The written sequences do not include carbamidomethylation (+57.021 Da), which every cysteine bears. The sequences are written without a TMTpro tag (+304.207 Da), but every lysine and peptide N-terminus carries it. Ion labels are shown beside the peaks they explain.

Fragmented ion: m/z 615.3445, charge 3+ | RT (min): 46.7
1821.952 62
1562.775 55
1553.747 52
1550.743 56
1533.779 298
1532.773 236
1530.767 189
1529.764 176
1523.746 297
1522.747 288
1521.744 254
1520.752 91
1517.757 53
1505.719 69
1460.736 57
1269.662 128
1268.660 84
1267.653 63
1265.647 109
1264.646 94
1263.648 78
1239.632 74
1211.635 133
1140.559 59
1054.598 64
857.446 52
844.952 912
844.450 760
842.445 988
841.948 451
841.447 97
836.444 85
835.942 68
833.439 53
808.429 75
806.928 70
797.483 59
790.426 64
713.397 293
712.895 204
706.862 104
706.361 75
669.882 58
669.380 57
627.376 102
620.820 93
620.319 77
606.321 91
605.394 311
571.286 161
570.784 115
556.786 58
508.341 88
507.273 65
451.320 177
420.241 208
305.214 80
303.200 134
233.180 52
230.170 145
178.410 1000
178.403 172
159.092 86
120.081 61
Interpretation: unidentified
Observed mass: 1843.012 Da

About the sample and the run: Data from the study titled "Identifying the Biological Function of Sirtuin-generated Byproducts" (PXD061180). Species sampled: Homo sapiens. Sample conditions: strain: HCT116; material: cell lysate; extract: soluble fraction after 48-58 °C heat gradient; multiplexed treatments: water control, O-acetyl-ADP-ribose, ADP-ribose, nicotinamide, NAD, AMP (1 mM each). Enzymatic digestion was performed using trypsin. The spectra come from Orbitrap Fusion Lumos, and fragmentation was by HCD.